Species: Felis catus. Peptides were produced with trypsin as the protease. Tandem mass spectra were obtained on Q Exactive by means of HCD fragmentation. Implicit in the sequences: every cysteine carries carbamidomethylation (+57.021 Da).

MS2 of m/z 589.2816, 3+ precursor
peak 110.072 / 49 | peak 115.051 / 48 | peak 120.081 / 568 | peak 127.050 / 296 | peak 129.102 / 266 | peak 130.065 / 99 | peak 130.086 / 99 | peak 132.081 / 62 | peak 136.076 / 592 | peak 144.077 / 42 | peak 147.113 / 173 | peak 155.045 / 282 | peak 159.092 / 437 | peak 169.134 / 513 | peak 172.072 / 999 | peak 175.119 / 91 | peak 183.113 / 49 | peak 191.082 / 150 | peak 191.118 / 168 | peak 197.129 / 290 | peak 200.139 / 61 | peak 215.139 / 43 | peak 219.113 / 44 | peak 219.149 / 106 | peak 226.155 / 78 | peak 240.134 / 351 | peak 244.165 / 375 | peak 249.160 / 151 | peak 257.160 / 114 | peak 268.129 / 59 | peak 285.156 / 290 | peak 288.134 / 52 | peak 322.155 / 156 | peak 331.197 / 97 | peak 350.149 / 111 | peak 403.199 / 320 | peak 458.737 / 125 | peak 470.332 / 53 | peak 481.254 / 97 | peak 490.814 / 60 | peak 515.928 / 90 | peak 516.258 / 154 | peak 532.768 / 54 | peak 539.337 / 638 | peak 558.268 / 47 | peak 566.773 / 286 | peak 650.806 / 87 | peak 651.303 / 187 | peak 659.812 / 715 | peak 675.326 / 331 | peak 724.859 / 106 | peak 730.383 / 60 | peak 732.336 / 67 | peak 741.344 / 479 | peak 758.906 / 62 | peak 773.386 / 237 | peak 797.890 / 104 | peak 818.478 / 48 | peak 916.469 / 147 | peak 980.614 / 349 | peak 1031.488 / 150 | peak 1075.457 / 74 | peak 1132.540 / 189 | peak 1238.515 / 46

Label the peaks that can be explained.
147.113: y1, 244.165: y2, 331.197: y3, 730.383: y6, 916.469: y7, 458.737: y7 2+, 1031.488: y8, 1132.540: y9, 566.773: y9 2+, 659.812: y10 2+, 741.344: y11 2+, 797.890: y12 2+, 172.072: b2, 285.156: b3, 129.102: y1-H2O, 130.086: y1-NH3, 226.155: y2-H2O, 650.806: y10-H2O 2+, 651.303: y10-NH3 2+, 732.336: y11-H2O 2+, 155.045: b2-NH3, 268.129: b3-NH3, 144.077: a2, 257.160: a3, 288.134: int WT, 322.155: int YW-CO, 350.149: int YW, 136.076: imm(Y), 159.092: imm(W)

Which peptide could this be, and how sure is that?
GNLYWTDWNRESPK (almost certain)

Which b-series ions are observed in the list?
b2 and b3.

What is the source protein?
Nidogen 1 (NID1, A0ABI7YTU5), residues 1073 to 1086.

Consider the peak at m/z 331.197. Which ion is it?
It is y3 at m/z 331.197: the last 3 residues (SPK), charge 1+.

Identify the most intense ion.
m/z 172.072 is due to b2, that is, the first 2 residues (GN), charge 1+.